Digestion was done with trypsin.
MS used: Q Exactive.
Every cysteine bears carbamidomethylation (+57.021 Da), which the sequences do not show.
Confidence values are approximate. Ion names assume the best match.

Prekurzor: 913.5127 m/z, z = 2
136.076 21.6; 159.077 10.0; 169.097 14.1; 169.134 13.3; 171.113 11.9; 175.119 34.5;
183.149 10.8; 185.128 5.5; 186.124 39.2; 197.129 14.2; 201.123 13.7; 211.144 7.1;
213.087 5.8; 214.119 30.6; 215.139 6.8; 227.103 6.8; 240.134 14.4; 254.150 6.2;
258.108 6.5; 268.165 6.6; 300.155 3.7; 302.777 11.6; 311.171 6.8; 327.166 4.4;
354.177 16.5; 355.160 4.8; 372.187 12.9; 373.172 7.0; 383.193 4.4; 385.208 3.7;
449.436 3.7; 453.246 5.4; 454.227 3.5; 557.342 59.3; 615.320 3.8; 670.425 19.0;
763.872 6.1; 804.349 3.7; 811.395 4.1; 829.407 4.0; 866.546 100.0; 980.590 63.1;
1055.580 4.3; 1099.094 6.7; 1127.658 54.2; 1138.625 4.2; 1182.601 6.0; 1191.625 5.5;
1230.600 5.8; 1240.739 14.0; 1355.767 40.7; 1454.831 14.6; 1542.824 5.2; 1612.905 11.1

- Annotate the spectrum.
  866.546,y8
980.590,y9
557.342,y5
1127.658,y10
1355.767,y12
186.124,a2
175.119,y1
214.119,b2
670.425,y6
354.177,b4-H2O
1454.831,y13
197.129,internal-PV
1240.739,y11
201.123,internal-TV
169.134,internal-PV-CO
372.187,b4
1612.905,y15
183.149,internal-LP-CO
159.077,internal-GT
211.144,internal-LP
373.172,internal-GTVD
311.171,internal-NPV
215.139,internal-TL
185.128,internal-LA
453.246,b5-H2O
355.160,b4-NH3
829.407,b8-NH3
454.227,b5-NH3

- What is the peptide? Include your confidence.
  NVGTVDLFNPVLPTLAR (99%)

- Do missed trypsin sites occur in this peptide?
  It has none.

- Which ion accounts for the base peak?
  The identity of the m/z 866.546 peak is y8: the last 8 residues (PVLPTLAR), charge 1+.

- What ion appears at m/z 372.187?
  m/z 372.187 = b4; the first 4 residues (NVGT), charge 1+.

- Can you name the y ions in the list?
  y1, y5, y6, y8, y9, y10, y11, y12, y13 and y15.